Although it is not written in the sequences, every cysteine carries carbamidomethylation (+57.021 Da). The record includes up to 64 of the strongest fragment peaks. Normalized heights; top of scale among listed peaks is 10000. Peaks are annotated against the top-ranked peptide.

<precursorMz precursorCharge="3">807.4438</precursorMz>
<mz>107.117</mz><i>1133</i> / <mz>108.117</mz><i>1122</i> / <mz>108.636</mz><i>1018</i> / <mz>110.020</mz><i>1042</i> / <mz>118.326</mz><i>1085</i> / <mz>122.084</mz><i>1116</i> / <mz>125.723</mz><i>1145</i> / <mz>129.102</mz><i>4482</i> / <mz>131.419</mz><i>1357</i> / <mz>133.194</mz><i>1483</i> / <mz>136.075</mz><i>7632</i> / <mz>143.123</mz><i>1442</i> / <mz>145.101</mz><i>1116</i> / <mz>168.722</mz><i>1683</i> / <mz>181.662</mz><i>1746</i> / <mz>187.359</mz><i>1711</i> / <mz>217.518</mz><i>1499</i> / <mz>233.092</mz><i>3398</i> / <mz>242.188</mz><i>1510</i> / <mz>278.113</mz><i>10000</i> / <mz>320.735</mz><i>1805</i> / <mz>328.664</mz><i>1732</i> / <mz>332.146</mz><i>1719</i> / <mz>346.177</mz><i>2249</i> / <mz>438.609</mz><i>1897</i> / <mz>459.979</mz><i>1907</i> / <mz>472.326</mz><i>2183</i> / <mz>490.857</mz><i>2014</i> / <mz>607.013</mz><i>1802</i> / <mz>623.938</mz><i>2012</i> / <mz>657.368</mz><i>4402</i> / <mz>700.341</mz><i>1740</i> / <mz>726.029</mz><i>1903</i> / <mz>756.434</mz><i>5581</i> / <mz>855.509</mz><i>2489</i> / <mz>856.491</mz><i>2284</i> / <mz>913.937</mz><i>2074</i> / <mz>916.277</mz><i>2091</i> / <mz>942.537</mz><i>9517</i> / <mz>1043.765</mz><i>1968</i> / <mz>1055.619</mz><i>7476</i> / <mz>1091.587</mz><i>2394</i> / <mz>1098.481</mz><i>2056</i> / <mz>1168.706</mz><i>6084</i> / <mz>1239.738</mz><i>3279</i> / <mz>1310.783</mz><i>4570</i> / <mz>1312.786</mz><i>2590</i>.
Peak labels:
mz,ion
657.368,y(6)
756.434,y(7)
855.509,y(8)
942.537,y(9)
1055.619,y(10)
1168.706,y(11)
1239.738,y(12)
1310.783,y(13)
278.113,b(2)
136.075,imm Y
Interpretation: YNIDTIYNLAALLSVVAEGKPR (prob. 90%)
Mods: none; Chemical formula: C110H178N28O33; Precursor mass error: -0.6 ppm; Share of listed intensity explained: 47%; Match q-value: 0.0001; Observed mass: 2419.310 Da

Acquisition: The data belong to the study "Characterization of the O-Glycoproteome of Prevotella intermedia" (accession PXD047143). The sample material stems from Prevotella intermedia ATCC 25611 = DSM 20706. Conditions of this sample: strain: ATCC 25611. The proteins had been digested by trypsin. Instrument: Orbitrap Fusion Lumos.